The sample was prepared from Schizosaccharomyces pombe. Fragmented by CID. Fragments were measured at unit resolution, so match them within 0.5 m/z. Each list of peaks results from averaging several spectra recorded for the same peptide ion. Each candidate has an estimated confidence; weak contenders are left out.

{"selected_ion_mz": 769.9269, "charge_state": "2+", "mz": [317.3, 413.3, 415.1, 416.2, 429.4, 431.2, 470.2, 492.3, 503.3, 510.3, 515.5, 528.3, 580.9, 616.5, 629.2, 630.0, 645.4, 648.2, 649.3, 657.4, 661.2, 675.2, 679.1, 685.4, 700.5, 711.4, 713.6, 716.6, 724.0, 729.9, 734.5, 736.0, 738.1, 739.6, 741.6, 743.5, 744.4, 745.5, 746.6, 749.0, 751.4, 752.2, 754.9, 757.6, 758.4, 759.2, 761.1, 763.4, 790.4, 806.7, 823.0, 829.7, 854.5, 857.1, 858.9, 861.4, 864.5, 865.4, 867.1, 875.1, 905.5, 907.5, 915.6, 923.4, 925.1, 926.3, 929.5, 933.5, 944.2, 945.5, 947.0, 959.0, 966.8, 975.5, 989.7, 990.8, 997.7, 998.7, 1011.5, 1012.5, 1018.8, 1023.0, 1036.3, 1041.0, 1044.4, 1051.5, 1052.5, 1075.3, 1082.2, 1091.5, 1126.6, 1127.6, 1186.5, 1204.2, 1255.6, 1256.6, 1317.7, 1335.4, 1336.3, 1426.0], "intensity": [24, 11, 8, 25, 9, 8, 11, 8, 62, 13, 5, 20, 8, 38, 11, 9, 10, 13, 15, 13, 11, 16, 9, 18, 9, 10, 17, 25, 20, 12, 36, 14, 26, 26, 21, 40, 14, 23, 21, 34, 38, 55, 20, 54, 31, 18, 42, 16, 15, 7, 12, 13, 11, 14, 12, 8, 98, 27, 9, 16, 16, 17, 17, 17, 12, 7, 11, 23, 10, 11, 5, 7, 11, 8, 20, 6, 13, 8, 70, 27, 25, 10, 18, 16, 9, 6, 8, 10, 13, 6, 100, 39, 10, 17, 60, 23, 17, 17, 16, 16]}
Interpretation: IGLEDFTFLSVLGK
Confidence: 0.99
Mods: none | Elemental formula: C73H115N15O21 | Monoisotopic mass: 1537.8392 Da | Source protein: Protein kinase C-like 2 (pck2, P36583)
Annotated peaks: y3 (317.3), y4 (416.2), y5 (503.3), y6 (616.5), y7 (763.4), y8 (864.5), y9 (1011.5), y10 (1126.6), y11 (1255.6), y13++ (713.6), b4 (413.3), b5 (528.3), b6 (675.2), b8 (923.4), b5-H2O (510.3), b6-H2O (657.4), b8-H2O (905.5), b12-H2O (1317.7), parent-H2O++ (761.1), y8 isotope (865.4), y9 isotope (1012.5), y10 isotope (1127.6), y11 isotope (1256.6)